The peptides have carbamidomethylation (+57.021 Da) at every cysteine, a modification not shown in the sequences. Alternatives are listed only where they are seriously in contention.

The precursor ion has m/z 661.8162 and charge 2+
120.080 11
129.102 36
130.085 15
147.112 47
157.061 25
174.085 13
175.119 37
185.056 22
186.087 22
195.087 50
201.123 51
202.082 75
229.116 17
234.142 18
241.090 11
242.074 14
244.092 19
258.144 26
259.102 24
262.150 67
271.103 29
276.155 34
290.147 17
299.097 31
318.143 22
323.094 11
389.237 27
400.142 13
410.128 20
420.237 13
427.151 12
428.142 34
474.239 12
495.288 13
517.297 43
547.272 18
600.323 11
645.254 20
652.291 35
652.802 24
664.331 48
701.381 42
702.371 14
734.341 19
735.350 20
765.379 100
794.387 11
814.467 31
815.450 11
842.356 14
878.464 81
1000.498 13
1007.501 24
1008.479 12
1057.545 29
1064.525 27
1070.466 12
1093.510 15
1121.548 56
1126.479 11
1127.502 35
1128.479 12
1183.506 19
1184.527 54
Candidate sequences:
  SNGGELTM[+15.9949]GAIEK	99%
Calculated mass: 1321.6184 Da
Error: -0.4 ppm
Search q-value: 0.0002
Measured neutral mass: 1321.618 Da
Stretches of unproven order: S1-N2, G9-A10
Fragment annotation:
y1	147.112
y2	276.155
y3	389.237
y5	517.297
y6	664.331
y7	765.379
y8	878.464
y9	1007.501
y10	1064.525
y11	1121.548
b2	202.082
b3	259.102
y1-H2O	129.102
y1-NH3	130.085
y2-H2O	258.144
y7-CH4SO	701.381
y8-CH4SO	814.467
y11-CH4SO	1057.545
b2-NH3	185.056
b3-H2O	241.090
b3-NH3	242.074
b4-NH3	299.097
b5-H2O	427.151
b5-NH3	428.142
a2	174.085
int. GGE	244.092

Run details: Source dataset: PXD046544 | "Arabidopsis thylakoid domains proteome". This sample is of Arabidopsis thaliana origin. Proteins were proteolysed with trypsin. Acquired on Q Exactive with HCD.